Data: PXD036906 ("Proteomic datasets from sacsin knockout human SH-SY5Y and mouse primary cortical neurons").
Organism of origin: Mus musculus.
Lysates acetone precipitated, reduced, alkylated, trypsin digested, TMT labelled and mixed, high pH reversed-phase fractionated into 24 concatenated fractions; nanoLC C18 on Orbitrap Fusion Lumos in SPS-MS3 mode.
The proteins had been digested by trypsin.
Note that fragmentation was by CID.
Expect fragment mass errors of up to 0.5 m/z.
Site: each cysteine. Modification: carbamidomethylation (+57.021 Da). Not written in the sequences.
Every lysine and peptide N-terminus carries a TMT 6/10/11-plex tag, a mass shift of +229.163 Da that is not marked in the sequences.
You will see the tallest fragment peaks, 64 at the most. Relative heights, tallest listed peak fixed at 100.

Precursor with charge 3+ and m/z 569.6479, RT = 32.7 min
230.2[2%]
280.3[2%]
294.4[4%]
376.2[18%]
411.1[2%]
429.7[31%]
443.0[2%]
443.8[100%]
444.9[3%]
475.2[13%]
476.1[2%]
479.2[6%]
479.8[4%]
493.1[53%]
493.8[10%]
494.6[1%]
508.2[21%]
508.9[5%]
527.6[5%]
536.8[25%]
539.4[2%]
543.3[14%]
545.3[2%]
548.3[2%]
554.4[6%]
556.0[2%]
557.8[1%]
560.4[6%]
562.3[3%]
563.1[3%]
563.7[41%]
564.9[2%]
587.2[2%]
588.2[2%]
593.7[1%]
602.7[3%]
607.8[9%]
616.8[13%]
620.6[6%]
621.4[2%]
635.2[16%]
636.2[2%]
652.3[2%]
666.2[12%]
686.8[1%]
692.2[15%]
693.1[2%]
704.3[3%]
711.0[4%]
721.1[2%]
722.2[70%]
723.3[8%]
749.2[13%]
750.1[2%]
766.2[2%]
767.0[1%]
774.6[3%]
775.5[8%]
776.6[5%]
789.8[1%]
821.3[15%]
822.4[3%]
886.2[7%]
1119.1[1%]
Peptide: AVYEGHVSCVK
P(correct): 99%
Competing matches: nothing close
Molecular formula: C70[13C]8H125N17[15N]2O21S
Precursor mass error: -0.5 ppm
Matched intensity: 74%
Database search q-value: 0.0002
Precursor neutral mass: 1705.922 Da
Peptide ends: one end was not made by the enzyme
Order taken from the database: A1-E4
Interpreted peaks:
443.8,b6 2+
722.2,y4
493.1,b7 2+
563.7,prec-H2O 3+
536.8,b8 2+
508.2,y7 2+
376.2,y1
635.2,y3
692.2,b4
821.3,y5
749.2,b5
475.2,y2
616.8,b9 2+
666.2,b10 2+
607.8,b9-H2O 2+
723.3,y4 iso1
886.2,b6
479.8,y6 2+
822.4,y5 iso1
693.1,b4 iso1
636.2,y3 iso1
750.1,b5 iso1
476.1,y2 iso1